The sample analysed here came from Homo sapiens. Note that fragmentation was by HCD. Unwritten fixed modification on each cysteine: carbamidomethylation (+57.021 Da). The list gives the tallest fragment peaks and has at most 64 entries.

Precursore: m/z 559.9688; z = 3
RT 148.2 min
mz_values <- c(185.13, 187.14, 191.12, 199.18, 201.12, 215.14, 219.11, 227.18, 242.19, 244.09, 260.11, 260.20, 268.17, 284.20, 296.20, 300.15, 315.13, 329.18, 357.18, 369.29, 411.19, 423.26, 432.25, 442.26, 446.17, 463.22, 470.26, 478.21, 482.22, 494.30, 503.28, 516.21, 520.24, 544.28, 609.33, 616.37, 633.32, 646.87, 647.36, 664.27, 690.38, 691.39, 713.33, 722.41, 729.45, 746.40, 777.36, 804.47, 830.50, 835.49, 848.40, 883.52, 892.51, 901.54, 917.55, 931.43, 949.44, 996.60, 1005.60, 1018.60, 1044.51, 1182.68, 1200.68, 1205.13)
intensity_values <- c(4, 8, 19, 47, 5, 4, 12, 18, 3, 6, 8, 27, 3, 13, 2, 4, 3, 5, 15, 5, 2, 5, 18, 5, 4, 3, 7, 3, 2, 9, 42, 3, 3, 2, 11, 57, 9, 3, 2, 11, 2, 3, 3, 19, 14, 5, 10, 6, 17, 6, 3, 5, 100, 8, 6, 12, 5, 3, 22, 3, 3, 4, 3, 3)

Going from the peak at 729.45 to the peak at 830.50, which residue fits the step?
Gap of 101.05 observed, consistent with residue mass 101.05 for threonine (T).

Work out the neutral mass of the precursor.
The m/z less the proton mass (1.00728), all multiplied by 3, is 1676.885 Da.

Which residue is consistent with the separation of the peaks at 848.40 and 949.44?
Delta = 101.04; match: threonine (T) (residue mass 101.05).

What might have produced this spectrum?
AFMQGEIATILAGDIK
Probability correct: 99%

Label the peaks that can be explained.
616.37,y6
199.18,internal IL-CO
503.28,y5
260.20,y2
191.12,a2
227.18,internal IL
432.25,y4
830.50,y8
357.18,internal LAGD
729.45,y7
931.43,b9-H2O
219.11,b2
664.27,b6
777.36,b7
187.14,internal TI-CO
901.54,y9
260.11,internal MQ
244.09,internal AGD
949.44,b9
442.26,y9-H2O++
883.52,y9-H2O
300.15,internal GEI
1182.68,y12-H2O
446.17,internal MQGE
215.14,internal TI
185.13,internal IA
848.40,b8
315.13,internal QGE
1200.68,y12
1044.51,b10-H2O
996.60,y10-H2O
478.21,b4
242.19,y2-H2O

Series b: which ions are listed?
b2, b4, b6, b7, b8 and b9.

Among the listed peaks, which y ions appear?
y2, y4, y5, y6, y7, y8, y9 and y12.

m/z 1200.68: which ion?
That's y12 at m/z 1200.68, in other words the last 12 residues (GEIATILAGDIK), charge 1+.